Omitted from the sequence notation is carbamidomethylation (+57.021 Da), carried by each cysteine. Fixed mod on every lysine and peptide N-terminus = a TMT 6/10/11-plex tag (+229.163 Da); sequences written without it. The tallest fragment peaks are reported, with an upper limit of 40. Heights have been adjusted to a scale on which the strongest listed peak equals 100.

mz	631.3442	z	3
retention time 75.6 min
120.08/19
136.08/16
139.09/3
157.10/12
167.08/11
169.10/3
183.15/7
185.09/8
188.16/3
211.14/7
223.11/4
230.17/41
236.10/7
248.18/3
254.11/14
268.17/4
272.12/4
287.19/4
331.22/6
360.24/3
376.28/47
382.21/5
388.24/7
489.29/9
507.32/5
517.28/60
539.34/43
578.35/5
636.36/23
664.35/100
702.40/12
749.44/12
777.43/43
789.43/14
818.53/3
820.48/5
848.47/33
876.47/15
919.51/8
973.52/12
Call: GTEFLAAPSSYYK (very high, 99%)
Chemical formula: C83[13C]8H136N16[15N]2O25 | Theoretical neutral mass: 1891.0133 Da | Precursor mass error: -1.3 ppm | Share of listed intensity explained: 90% | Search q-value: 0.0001 | Source protein: 4-hydroxyphenylpyruvate dioxygenase (Hpd, P49429) | Residues: 285-297 | Residues the ladder does not order: none
Annotated peaks: 120.08 imm F; 136.08 imm Y; 157.10 internal-PS-28; 167.08 internal-PS-18; 169.10 internal-AP; 185.09 internal-PS; 230.17 intact tag; 254.11 internal-PSS-18; 272.12 internal-PSS; 287.19 b(1); 360.24 a(2); 376.28 y(1); 388.24 b(2); 489.29 a(3); 517.28 b(3); 539.34 y(2); 636.36 a(4); 664.35 b(4); 702.40 y(3); 749.44 a(5); 777.43 b(5); 789.43 y(4); 820.48 a(6); 848.47 b(6); 876.47 y(5); 919.51 b(7); 973.52 y(6)

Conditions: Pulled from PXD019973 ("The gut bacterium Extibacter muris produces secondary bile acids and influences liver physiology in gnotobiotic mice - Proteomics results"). Sampled organism(s): Mus musculus. Mice were colonized from birth with the minimal microbiota Oligo-MM with or without Extibacter muris and fed a low-fat or high-fat diet for eight weeks. Liver proteomes were measured by TMT-labelled untargeted proteomics to assess the effect of E. muris colonization. Sample details: material: liver. The proteins were cleaved with trypsin. These spectra were measured on Q Exactive HF.